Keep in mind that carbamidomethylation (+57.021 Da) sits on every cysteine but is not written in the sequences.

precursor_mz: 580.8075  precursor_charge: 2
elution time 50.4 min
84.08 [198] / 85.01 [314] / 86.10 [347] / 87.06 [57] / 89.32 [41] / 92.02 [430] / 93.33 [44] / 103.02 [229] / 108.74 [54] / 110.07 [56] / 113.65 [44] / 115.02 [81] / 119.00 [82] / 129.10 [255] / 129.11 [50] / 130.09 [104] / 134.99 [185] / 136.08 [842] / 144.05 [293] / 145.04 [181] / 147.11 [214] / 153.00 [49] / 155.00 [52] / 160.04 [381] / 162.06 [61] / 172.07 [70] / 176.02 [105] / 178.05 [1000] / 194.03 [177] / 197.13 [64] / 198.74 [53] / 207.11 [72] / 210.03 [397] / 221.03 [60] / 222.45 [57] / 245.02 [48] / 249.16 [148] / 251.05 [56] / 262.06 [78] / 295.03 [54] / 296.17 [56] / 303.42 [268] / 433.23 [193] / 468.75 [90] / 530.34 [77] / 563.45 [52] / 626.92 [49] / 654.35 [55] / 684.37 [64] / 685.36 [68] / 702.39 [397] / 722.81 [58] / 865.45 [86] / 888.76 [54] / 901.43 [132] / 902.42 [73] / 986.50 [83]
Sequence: [Gln->pyro-Glu]-QLAYGDRNLK
Est. probability: 99%
PTMs: cyclisation to pyroglutamate on the N-terminus | Formula: C51H81N15O16 | Monoisotopic mass: 1159.5986 Da | Matched intensity: 38% | Bond coverage: 6 of 9 | Source protein: U4/U6.U5 tri-snRNP-associated protein 1 (Dvir\GJ17470, B4LQI3) | Residues: 420-429 | Species: Drosophila virilis | Measured neutral mass: 1159.600 Da
Marked peaks:
84.08 [198] "immonium K-NH3" / 85.01 [314] "unknown" / 86.10 [347] "immonium L/I" / 87.06 [57] "immonium N" / 89.32 [41] "unknown" / 92.02 [430] "unknown" / 93.33 [44] "unknown" / 103.02 [229] "unknown" / 108.74 [54] "unknown" / 110.07 [56] "unknown" / 113.65 [44] "unknown" / 115.02 [81] "unknown" / 119.00 [82] "unknown" / 129.10 [255] "y1-H2O" / 129.11 [50] "immonium R" / 130.09 [104] "y1-NH3" / 134.99 [185] "unknown" / 136.08 [842] "immonium Y" / 144.05 [293] "unknown" / 145.04 [181] "unknown" / 147.11 [214] "y1" / 153.00 [49] "unknown" / 155.00 [52] "unknown" / 160.04 [381] "unknown" / 162.06 [61] "unknown" / 172.07 [70] "unknown" / 176.02 [105] "unknown" / 178.05 [1000] "unknown" / 194.03 [177] "unknown" / 197.13 [64] "a2" / 198.74 [53] "unknown" / 207.11 [72] "b2-H2O" / 210.03 [397] "unknown" / 221.03 [60] "unknown" / 222.45 [57] "unknown" / 245.02 [48] "unknown" / 249.16 [148] "unknown" / 251.05 [56] "unknown" / 262.06 [78] "unknown" / 295.03 [54] "unknown" / 296.17 [56] "b3" / 303.42 [268] "unknown" / 433.23 [193] "y7++" / 468.75 [90] "y8++" / 530.34 [77] "y4" / 563.45 [52] "unknown" / 626.92 [49] "unknown" / 654.35 [55] "unknown" / 684.37 [64] "y6-H2O" / 685.36 [68] "y6-NH3" / 702.39 [397] "y6" / 722.81 [58] "unknown" / 865.45 [86] "y7" / 888.76 [54] "unknown" / 901.43 [132] "b8" / 902.42 [73] "unknown" / 986.50 [83] "unknown"

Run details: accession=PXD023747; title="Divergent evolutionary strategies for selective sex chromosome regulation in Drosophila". The sample was taken from Drosophila virilis. Proteolytic enzyme: trypsin. Tandem mass spectra were obtained on Q Exactive HF by means of HCD fragmentation.